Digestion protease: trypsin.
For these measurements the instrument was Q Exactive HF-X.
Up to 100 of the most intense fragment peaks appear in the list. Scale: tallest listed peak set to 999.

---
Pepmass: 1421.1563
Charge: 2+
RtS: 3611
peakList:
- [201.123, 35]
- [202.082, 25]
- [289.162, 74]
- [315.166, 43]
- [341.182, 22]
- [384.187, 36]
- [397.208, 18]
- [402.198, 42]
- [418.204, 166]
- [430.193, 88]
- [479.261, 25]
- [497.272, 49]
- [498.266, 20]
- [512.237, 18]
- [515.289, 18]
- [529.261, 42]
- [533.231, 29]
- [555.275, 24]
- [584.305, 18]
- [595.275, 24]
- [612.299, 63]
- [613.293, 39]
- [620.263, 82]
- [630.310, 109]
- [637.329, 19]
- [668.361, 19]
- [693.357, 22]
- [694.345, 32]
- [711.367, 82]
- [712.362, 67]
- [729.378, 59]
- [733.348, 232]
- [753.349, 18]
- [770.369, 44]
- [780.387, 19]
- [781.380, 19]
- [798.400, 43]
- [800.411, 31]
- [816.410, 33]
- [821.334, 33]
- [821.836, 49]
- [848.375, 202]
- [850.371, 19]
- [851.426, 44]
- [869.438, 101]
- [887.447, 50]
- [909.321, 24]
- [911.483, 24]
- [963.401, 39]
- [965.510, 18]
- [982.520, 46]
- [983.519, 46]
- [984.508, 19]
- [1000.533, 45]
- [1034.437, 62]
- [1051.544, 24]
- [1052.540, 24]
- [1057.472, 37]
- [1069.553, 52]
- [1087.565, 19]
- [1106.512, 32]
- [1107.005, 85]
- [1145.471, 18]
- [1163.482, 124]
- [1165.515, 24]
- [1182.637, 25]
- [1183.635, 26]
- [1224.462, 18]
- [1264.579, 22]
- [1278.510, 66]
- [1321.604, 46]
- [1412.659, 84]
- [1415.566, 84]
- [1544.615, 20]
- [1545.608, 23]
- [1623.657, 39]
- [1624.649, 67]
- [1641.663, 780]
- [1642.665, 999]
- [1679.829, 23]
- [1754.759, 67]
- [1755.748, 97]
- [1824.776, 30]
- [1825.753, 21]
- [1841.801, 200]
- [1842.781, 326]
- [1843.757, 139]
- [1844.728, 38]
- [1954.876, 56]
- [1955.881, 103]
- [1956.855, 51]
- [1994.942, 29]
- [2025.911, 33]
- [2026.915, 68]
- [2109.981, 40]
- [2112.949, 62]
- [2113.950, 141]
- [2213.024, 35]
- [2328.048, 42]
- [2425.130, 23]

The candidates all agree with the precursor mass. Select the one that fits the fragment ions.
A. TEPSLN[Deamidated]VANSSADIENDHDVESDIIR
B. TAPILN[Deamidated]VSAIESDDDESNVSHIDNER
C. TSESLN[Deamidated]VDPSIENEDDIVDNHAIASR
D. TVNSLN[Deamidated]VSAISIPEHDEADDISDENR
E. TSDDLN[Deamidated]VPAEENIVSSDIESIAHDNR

TVNSLN[Deamidated]VSAISIPEHDEADDISDENR, listed as D.

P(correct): 0.99
Ions assigned:
ion	m/z
y2	289.162
y3	418.204
y4	533.231
y5	620.263
y6	733.348
y7	848.375
y8	963.401
y9	1034.437
y10	1163.482
y11	1278.510
y12	1415.566
y13	1544.615
y14	1641.663
y14^2	821.334
y15	1754.759
y17	1954.876
y18	2025.911
y19	2112.949
y20^2	1106.512
b2	201.123
b3	315.166
b4	402.198
b6	630.310
b7	729.378
b8	816.410
b9	887.447
b10	1000.533
b11	1087.565
y10-18	1145.471
y14-18	1623.657
y14-17	1624.649
b4-18	384.187
b5-18	497.272
b6-18	612.299
b7-18	711.367
b8-18	798.400
b9-18	869.438
b10-18	982.520
b11-18	1069.553
b12-18	1182.637
internal NS	202.082
internal NSLN[Deamidated]	430.193
y14^2 iso1	821.836
b10-18 iso1	983.519
b12-18 iso1	1183.635
y13 iso1	1545.608
y14 iso1	1642.665
y15 iso1	1755.748
y17 iso1	1955.881
y18 iso1	2026.915
y19 iso1	2113.950